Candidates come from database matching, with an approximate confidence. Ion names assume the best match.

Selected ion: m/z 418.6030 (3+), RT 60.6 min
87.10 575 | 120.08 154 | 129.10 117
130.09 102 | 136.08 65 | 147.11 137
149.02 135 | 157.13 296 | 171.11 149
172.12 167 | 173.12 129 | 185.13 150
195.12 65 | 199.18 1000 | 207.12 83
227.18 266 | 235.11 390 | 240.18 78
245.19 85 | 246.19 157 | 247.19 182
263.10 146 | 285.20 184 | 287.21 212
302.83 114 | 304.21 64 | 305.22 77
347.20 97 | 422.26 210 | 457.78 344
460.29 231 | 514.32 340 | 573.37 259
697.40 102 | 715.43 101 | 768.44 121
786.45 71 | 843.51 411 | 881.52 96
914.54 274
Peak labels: y1 +K (147.11), y8 (843.51), y8^2 (422.26), y9 +A (914.54), y9^2 (457.78), y10^2 +L (514.32), b2 +LI (227.18), y1-18 (129.10), y1-17 (130.09), a2 (199.18)
ID: LILAGALRIADK (good, 90%)
Modified residues: none; Precursor error: +0.4 ppm; Cleavages seen: 4 of 11; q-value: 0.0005; Measured neutral mass: 1252.787 Da

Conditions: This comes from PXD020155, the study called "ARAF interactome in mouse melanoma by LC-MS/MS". Sample origin: Mus musculus. Sample details: strain: NRAS-mutated mouse melanoma cells; material: cultured melanoma cells; medium: HAM F-12 with 10% fetal bovine serum; extract: anti-ARAF immunoprecipitation, on-bead tryptic digest. Digest: trypsin. The mass spectrometer used was Q Exactive HF-X, with HCD as the fragmentation method.